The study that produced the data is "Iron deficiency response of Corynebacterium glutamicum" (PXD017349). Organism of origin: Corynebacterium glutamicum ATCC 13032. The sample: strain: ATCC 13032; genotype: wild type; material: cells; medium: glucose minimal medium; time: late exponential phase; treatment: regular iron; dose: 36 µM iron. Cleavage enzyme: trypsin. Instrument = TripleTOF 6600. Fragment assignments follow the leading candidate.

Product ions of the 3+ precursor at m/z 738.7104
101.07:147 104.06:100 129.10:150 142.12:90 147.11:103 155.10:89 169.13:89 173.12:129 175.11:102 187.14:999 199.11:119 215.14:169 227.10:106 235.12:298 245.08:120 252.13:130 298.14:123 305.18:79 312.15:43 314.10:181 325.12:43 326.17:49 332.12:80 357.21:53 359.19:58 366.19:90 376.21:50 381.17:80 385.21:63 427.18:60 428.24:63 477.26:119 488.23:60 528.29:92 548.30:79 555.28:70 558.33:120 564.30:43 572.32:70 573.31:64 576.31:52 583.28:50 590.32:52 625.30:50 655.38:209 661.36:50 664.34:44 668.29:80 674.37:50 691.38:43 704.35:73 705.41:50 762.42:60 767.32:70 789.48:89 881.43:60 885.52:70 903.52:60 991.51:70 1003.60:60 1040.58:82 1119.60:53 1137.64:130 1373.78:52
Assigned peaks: 147.11 y1, 305.18 y3, 376.21 y4, 548.30 y6, 789.48 y8, 903.52 y9, 1040.58 y10, 1137.64 y11, 215.14 b2, 359.19 y4-NH3, 885.52 y9-H2O, 991.51 y19-H2O^2+, 326.17 b3-H2O, 187.14 a2, 477.26 int. PHNK
Ranked matches:
  TIEDSIVGMMPHNKLTAASAK - 90%
Modified residues: none | Molecular formula: C94H160N26O31S2 | Precursor error: -4.1 ppm | Explained intensity: 34% | Bond coverage: 9 of 20 | Protein: Large ribosomal subunit protein uL13 (rplM, Q8NST6) | Residues: 100-120 | Taxon: Corynebacterium glutamicum